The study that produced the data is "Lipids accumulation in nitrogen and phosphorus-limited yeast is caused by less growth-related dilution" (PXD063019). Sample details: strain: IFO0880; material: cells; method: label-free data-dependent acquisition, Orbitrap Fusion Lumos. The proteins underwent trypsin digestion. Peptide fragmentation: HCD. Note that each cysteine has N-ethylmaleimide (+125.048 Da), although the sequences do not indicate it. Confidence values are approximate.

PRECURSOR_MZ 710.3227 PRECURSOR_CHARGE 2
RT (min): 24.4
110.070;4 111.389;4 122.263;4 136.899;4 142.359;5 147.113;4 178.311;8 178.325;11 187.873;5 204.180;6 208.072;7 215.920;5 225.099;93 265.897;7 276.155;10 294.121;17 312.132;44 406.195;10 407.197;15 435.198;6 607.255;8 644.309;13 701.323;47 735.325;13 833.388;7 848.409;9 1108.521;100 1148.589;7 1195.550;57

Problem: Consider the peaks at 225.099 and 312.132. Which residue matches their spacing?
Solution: Peak-to-peak difference 87.033; matches serine (S), residue mass 87.032.

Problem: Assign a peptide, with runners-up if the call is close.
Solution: SHSPYLGATDDEK 0.99

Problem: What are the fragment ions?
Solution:
* 110.070 = Imm-H
* 147.113 = y1
* 225.099 = b2
* 276.155 = y2
* 294.121 = b3-H2O
* 312.132 = b3
* 407.197 = b8++
* 607.255 = y5
* 701.323 = p-H2O++
* 735.325 = y7
* 848.409 = y8
* 1108.521 = y10
* 1195.550 = y11

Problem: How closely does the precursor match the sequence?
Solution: From the calculated m/z, 710.3230, an error of -0.4 ppm follows.

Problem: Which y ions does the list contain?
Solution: y1, y2, y5, y7, y8, y10 and y11.

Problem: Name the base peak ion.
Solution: m/z 1108.521 = y10; the last 10 residues (PYLGATDDEK), charge 1+.